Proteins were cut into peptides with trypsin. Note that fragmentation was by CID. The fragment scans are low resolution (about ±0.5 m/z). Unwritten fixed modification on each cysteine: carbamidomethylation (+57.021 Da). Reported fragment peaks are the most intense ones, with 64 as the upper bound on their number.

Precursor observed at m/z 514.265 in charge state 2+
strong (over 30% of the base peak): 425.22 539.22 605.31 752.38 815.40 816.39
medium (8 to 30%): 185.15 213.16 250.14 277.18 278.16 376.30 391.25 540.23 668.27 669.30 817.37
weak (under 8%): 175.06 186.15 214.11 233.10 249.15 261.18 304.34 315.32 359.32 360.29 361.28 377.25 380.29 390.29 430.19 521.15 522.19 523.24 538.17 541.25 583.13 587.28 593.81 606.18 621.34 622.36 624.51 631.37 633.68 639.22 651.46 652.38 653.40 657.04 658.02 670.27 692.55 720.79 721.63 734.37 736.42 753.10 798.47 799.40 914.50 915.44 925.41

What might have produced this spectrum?
  IVFEYSNR - almost certain

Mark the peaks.
175.06 y(1)+
185.15 a(2)+
213.16 b(2)+
360.29 b(3)+
376.30 y(3)+
377.25 y(3)+ iso1
539.22 y(4)+
652.38 b(5)+
668.27 y(5)+
815.40 y(6)+

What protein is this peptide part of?
Phosphoribosylaminoimidazole-succinocarboxamide synthase (purC, A0A1Z3N5R8, Bdellovibrio bacteriovorus), residues 19 to 26.

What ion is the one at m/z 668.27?
The identity of the m/z 668.27 peak is y(5)+: the last 5 residues (EYSNR), charge 1+.